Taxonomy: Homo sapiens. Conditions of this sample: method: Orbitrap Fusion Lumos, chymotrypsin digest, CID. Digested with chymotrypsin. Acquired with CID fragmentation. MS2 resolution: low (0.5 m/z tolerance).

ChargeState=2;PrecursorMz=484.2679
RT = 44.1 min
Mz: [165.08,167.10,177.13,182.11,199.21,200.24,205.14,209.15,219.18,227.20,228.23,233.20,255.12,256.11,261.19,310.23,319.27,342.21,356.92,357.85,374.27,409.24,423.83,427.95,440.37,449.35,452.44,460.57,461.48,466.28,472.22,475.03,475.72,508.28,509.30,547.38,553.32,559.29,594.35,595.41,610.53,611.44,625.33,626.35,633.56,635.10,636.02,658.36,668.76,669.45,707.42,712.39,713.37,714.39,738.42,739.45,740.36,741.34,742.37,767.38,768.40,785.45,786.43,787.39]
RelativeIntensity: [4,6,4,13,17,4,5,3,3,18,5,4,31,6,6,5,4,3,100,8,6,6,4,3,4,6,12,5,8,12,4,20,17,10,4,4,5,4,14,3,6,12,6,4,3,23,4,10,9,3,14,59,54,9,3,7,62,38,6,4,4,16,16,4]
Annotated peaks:
ion	m/z
y1	182.11
y2	310.23
y3	409.24
y5	594.35
y6	707.42
b2	261.19
b3	374.27
b5	559.29
b6	658.36
b7	786.43
a2	233.20
y5 13C	595.41
b7 13C	787.39
Top hit: M[Oxidation]LLGQVKY
Estimated probability: 80%
Competing matches: something else (confidence 20%)
Precursor neutral mass: 966.521 Da